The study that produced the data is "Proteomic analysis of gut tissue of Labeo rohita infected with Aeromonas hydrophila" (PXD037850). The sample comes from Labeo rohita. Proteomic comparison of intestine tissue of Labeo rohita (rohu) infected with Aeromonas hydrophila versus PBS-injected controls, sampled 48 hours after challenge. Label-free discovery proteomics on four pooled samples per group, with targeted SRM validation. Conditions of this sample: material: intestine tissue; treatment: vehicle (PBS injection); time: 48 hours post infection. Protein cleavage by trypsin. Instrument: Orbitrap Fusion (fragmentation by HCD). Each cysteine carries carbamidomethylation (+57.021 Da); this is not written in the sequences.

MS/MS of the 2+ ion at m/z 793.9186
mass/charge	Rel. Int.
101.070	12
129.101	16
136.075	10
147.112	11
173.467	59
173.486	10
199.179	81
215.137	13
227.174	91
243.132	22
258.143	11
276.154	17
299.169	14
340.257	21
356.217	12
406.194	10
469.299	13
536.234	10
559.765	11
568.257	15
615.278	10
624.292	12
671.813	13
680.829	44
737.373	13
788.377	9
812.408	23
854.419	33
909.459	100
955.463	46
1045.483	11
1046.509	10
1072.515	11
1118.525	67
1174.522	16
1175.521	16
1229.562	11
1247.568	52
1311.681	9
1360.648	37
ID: LLLEYTGTKYEEK (99%)
Chemical formula: C73H115N15O24
Calculated monoisotopic mass: 1585.8239 Da
Bonds covered: 9 of 12
Neutral mass: 1585.823 Da
Residues the ladder does not order: G7-K9, Y10-E11
Peaks accounted for: y1 = 147.112 | y2 = 276.154 | y4 = 568.257 | y7 = 854.419 | y8 = 955.463 | y9 = 1118.525 | y9 2+ = 559.765 | y10 = 1247.568 | y10 2+ = 624.292 | y11 = 1360.648 | y11 2+ = 680.829 | y12 2+ = 737.373 | b2 = 227.174 | b3 = 340.257 | b4 = 469.299 | b11 = 1311.681 | y1-H2O = 129.101 | y2-H2O = 258.143 | y10-H2O = 1229.562 | y10-H2O 2+ = 615.278 | a2 = 199.179 | int(LE-CO) = 215.137 | int(LE) = 243.132 | int(LLE) = 356.217 | int(LEY) = 406.194 | immonium Y = 136.075